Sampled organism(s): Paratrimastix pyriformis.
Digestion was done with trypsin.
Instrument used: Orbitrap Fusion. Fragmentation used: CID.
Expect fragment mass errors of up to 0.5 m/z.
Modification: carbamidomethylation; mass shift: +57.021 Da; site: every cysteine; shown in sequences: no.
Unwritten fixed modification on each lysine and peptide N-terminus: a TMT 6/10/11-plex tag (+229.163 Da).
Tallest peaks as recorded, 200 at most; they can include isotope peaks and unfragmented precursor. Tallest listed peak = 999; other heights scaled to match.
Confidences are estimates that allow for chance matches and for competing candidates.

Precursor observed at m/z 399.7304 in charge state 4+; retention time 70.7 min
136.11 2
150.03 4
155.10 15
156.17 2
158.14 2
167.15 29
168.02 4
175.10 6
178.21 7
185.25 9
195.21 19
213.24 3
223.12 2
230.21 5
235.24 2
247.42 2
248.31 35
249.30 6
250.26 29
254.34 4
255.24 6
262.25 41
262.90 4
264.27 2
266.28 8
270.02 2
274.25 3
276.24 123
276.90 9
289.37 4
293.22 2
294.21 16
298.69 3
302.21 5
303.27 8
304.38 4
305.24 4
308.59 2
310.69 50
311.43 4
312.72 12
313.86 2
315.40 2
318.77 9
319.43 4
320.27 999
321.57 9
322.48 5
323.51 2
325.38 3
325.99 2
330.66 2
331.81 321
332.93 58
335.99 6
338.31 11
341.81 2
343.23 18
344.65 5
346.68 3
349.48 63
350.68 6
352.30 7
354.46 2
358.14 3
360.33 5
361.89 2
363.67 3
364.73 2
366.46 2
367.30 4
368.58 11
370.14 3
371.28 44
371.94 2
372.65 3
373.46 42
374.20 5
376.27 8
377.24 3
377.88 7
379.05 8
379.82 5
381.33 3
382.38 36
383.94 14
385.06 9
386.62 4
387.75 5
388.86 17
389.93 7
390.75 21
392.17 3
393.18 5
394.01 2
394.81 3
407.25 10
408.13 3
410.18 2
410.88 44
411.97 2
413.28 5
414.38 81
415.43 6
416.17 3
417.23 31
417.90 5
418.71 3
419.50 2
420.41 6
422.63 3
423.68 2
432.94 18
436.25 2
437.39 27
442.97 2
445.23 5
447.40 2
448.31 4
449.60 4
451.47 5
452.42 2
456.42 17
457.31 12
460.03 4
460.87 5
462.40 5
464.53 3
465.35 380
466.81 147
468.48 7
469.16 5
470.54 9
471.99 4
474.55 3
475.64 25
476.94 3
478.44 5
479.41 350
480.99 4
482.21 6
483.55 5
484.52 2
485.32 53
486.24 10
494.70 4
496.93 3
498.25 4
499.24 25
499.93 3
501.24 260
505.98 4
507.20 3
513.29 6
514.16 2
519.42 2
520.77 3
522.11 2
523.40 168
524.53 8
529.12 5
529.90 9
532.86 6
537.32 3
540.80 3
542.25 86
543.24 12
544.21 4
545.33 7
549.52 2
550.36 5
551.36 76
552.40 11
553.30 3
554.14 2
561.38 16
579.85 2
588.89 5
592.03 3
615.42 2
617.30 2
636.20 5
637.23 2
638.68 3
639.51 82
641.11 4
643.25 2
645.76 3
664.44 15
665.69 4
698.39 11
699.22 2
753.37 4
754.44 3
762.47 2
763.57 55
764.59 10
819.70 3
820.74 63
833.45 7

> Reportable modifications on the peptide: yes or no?
Modifications to report: none.

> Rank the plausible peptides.
#1 IAHLVGHPGFYR [confident]

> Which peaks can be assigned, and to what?
485.32,y3+
542.25,y4+
639.51,y5+
417.23,y7++
466.81,y8++
349.48,y9+++
414.38,b2+
551.36,b3+
276.24,b3++
763.57,b5+
382.38,b5++
820.74,b6+
410.88,b6++
479.41,b7++
523.40,y9++ or a3+
415.43,b2+ 13C
486.24,y3+ 13C
543.24,y4+ 13C
552.40,b3+ 13C
764.59,b5+ 13C

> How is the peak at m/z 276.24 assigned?
Ion: b3++. m/z: 276.24. Corresponds to the first 3 residues (IAH), charge 2+.

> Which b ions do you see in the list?
b2, b3, b5, b6 and b7.

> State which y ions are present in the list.
y3, y4, y5, y7, y8 and y9.